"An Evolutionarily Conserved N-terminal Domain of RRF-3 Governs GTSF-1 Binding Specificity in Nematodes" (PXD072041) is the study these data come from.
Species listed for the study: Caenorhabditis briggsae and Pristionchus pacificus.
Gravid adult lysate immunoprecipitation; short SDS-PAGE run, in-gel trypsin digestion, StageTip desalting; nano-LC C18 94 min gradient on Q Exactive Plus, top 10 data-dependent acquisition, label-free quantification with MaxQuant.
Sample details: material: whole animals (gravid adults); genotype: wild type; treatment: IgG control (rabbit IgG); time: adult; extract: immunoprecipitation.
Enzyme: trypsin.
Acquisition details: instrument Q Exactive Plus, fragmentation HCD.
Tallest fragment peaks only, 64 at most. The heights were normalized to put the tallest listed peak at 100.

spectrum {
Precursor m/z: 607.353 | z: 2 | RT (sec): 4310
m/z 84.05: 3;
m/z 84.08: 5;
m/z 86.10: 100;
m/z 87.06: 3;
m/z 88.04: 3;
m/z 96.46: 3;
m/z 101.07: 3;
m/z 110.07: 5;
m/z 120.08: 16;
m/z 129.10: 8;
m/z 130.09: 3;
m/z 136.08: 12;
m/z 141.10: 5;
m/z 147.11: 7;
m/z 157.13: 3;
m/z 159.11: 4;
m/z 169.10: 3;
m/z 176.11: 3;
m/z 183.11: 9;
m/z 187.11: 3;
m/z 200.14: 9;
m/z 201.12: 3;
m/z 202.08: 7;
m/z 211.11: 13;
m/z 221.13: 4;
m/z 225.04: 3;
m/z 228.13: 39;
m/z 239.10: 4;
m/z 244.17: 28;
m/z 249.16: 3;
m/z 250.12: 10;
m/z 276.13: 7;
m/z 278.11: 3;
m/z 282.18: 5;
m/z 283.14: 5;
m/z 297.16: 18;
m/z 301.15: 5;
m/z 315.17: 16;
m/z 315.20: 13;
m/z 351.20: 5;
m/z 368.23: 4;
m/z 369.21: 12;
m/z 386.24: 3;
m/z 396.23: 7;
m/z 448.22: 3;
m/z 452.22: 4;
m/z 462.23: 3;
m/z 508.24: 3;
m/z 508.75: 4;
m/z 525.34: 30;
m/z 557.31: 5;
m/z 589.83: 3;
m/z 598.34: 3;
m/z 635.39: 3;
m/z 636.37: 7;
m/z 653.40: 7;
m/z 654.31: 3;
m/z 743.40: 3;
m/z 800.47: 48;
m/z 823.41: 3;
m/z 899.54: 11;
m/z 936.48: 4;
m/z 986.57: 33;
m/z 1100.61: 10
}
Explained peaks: 147.11 = y1 +K, 244.17 = y2 +P, 315.20 = y3 +A, 525.34 = y5 +PI, 653.40 = y6 +Q, 800.47 = y7 +F, 899.54 = y8 +V, 986.57 = y9 +S, 1100.61 = y10 +N, 228.13 = b2 +IN, 315.17 = b3 +S, 129.10 = y1-H2O, 130.09 = y1-NH3, 636.37 = y6-NH3, 211.11 = b2-NH3, 297.16 = b3-H2O, 396.23 = b4-H2O, 200.14 = a2, 598.34 = precursor-H2O²⁺, 141.10 = int AP-CO, 159.11 = int SV-CO, 169.10 = int AP, 187.11 = int SV, 202.08 = int NS, 276.13 = int FQ, 282.18 = int PIA, 283.14 = int NSV-H2O, 301.15 = int NSV, 448.22 = int NSVF, 462.23 = int SVFQ, 84.05 = imm. Q-NH3, 84.08 = imm. K-NH3, 86.10 = imm. L/I, 87.06 = imm. N, 101.07 = imm. Q, 120.08 = imm. F
Rank 1: INSVFQPIAPK - 99%
PTMs: none | Chemical formula: C57H92N14O15 | Theoretical neutral mass: 1212.6867 Da | Protein match: Gta-1 (WBGene00108716, A0A2A6BWS0) | Protein positions: 135-145 | Taxon: Pristionchus pacificus | Precursor neutral mass: 1212.691 Da